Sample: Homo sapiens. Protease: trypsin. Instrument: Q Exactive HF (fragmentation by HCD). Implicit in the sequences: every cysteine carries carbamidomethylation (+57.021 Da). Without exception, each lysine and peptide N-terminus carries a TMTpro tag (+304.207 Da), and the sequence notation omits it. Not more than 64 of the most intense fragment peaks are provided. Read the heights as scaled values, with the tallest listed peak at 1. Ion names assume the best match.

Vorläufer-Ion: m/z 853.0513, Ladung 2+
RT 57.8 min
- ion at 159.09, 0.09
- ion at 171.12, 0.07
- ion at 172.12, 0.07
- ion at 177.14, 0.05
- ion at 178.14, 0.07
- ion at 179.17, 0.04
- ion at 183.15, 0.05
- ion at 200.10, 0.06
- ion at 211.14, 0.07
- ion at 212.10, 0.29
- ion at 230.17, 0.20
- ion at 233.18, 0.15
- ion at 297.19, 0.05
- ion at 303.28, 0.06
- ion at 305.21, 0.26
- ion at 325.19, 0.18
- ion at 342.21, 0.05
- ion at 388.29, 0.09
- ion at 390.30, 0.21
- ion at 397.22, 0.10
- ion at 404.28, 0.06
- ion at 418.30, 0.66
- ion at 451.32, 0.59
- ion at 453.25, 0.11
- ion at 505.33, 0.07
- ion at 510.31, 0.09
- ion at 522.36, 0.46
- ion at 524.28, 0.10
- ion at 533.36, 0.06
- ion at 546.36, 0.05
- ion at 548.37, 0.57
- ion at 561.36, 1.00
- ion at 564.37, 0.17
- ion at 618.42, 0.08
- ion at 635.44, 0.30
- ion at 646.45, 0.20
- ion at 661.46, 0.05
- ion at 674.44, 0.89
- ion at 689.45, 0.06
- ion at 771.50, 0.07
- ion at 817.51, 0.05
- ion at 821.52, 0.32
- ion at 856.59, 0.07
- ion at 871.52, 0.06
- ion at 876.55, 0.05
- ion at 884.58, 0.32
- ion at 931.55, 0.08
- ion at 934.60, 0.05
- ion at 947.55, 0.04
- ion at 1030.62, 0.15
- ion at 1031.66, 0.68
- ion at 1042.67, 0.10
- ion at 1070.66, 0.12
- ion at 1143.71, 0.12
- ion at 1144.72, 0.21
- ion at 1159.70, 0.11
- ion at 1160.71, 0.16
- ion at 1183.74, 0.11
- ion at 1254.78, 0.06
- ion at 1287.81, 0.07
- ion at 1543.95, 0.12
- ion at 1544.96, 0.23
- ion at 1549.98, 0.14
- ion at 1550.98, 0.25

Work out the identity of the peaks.
451.32 (y1+) | 522.36 (y2+) | 635.44 (y3+) | 821.52 (y4+) | 934.60 (y5+) | 1031.66 (y6+) | 1287.81 (y8+) | 418.30 (b1+) | 561.36 (b2+) | 674.44 (b3+) | 771.50 (b4+) | 884.58 (b5+) | 1070.66 (b6+) | 1183.74 (b7+) | 1254.78 (b8+) | 505.33 (y2-NH3+) | 618.42 (y3-NH3+) | 564.37 (y7-NH3++) | 390.30 (a1+) | 533.36 (a2+) | 646.45 (a3+) | 856.59 (a5+) | 1042.67 (a6+) | 183.15 (internal LP-CO) | 211.14 (internal LP) | 397.22 (internal PLW) | 510.31 (internal LPLW) | 159.09 (imm. W) | 305.21 (whole tag)

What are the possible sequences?
LE(me)LPLWLAK
Match probability: 0.90
Lower-ranked matches: none close